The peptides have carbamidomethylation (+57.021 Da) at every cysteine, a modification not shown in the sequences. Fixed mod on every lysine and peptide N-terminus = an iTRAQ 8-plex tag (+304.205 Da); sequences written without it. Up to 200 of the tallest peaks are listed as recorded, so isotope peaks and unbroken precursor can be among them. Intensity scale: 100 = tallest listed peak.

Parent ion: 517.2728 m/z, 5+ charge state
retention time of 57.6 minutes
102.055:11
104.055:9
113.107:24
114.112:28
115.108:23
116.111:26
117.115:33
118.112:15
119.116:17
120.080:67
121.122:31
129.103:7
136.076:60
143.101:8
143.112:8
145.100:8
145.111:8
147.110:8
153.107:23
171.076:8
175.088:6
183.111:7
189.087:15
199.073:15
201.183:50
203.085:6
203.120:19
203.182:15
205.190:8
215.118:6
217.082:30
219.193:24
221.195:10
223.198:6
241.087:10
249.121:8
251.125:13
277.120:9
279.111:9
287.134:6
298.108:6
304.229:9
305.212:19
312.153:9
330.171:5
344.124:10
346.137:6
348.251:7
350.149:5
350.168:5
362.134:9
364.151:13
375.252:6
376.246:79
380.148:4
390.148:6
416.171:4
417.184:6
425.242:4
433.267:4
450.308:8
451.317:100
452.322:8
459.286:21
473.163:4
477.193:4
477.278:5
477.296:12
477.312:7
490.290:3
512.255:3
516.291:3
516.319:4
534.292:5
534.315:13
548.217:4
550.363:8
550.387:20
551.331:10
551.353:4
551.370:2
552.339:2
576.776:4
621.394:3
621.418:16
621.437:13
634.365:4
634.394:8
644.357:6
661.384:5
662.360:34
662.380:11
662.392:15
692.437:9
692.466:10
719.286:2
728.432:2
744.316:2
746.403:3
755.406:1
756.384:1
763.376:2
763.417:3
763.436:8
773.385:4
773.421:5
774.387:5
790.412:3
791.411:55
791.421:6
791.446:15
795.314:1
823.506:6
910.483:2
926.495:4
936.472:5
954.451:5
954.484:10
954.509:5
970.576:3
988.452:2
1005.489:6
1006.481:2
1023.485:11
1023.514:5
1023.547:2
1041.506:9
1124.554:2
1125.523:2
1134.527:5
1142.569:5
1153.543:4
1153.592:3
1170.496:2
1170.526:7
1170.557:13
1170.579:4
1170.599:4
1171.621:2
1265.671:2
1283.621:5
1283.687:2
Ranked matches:
1) ATGQEYSELLSEFMAAVK, firm, 99%
PTMs: only the fixed ones
Theoretical neutral mass: 2581.3559 Da
Precursor error: -10.9 ppm
Share of listed intensity explained: 48%
Taxon: Arachis hypogaea
Annotated peaks:
mz,ion
102.055,imm E
104.055,imm M
113.107,reporter ion
114.112,reporter ion
115.108,reporter ion
116.111,reporter ion
117.115,reporter ion
118.112,reporter ion
119.116,reporter ion
121.122,reporter ion
136.076,imm Y
287.134,int(TGQ)
305.212,tag ion
312.153,int(SEL-H2O)
330.171,int(SEL)
346.137,int(SEF-H2O)
348.251,a1
350.149,int(FMA)
362.134,int(EYS-H2O)
364.151,int(SEF)
376.246,b1
380.148,int(EYS)
416.171,int(TGQE)
451.317,y1
452.322,y1 isotope
459.286,b2-H2O
477.278,y6-NH3^2+
477.296,b2
534.315,b3
550.387,y2
621.418,y3
644.357,b4-H2O
662.380,b4
692.466,y4
763.417,a5
773.421,b5-H2O
774.387,b5-NH3
791.421,b5
823.506,y5
926.495,a6
936.472,b6-H2O
954.484,b6
970.576,y6
1023.514,b7-H2O
1041.506,b7
1142.569,a8
1153.543,b8-NH3
1170.557,b8
1283.621,b9

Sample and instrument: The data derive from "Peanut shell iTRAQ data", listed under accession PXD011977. The sample comes from Arachis hypogaea. Sample conditions: run type: fraction series; material: shell; extract: high-pH reversed-phase peptide fraction; itraq channels: mixed treatment conditions. The peptides come from proteins digested with trypsin. Mass spectrometer: TripleTOF 5600.